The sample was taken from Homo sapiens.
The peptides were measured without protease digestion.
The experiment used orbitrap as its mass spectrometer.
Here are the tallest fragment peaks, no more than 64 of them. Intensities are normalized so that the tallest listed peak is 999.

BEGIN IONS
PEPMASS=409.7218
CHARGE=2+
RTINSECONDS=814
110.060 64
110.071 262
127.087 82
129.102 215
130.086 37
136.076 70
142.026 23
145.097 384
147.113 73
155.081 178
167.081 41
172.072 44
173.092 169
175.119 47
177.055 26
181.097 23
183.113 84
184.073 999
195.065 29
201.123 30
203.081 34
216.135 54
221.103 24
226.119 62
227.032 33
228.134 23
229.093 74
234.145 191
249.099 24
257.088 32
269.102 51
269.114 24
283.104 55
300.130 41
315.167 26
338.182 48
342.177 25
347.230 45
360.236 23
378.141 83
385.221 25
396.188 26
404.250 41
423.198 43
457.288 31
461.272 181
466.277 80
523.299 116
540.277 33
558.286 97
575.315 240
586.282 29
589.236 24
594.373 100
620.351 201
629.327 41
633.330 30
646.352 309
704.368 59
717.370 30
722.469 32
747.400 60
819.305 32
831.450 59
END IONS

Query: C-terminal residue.
Lysine (K)

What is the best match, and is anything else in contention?
ATANGGLSK
Posterior probability: 0.99

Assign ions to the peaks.
m/z 147.113: y1
m/z 234.145: y2
m/z 347.230: y3
m/z 404.250: y4
m/z 461.272: y5
m/z 575.315: y6
m/z 646.352: y7
m/z 747.400: y8
m/z 173.092: b2
m/z 129.102: y1-H2O
m/z 130.086: y1-NH3
m/z 558.286: y6-NH3
m/z 629.327: y7-NH3
m/z 315.167: y7-NH3++
m/z 155.081: b2-H2O
m/z 226.119: b3-H2O
m/z 145.097: a2
m/z 216.135: a3
m/z 228.134: internal-GGL
m/z 229.093: internal-NGG
m/z 300.130: internal-ANGG
m/z 342.177: internal-NGGL